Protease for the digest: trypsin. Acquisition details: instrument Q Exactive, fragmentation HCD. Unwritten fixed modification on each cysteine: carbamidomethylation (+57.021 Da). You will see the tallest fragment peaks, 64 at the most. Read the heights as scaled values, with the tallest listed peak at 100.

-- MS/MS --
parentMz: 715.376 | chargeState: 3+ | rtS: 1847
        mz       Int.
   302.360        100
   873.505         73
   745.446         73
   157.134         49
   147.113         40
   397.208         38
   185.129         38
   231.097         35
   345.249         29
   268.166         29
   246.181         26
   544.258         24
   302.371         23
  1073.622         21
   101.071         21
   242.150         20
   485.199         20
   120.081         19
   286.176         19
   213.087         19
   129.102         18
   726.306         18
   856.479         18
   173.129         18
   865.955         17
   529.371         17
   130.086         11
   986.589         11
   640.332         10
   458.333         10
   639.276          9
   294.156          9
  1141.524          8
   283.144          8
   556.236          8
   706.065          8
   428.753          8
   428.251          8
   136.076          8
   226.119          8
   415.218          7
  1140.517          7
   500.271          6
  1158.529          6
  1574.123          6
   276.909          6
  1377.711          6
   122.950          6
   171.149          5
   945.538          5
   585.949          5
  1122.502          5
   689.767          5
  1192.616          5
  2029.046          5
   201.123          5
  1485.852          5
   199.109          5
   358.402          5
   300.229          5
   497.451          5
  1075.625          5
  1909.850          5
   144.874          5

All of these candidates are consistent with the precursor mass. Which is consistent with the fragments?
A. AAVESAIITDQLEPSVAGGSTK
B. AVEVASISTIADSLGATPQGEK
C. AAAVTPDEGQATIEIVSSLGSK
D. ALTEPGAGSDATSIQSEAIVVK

The answer is ALTEPGAGSDATSIQSEAIVVK, option D. Matched b and y ion counts: 3 for A, 1 for B, 2 for C and 15 for D.

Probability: 0.99
Peaks accounted for: 101.071 imm. Q, 129.102 y1-H2O, 130.086 y1-NH3, 147.113 y1, 157.134 a2, 173.129 y3++, 185.129 b2, 201.123 internal SI, 213.087 internal TE-H2O, 226.119 internal PGA, 231.097 internal TE, 242.150 internal IQ, 246.181 y2, 268.166 b3-H2O, 286.176 b3, 345.249 y3, 397.208 b4-H2O, 415.218 b4, 428.251 y8-H2O++, 428.753 y8-H2O++ M+1, 458.333 y4, 485.199 internal PGAGSD, 529.371 y5, 640.332 b7, 745.446 y7, 856.479 y8-NH3, 873.505 y8, 986.589 y9, 1073.622 y10, 1140.517 b13-H2O, 1141.524 b13-H2O M+1, 1158.529 b13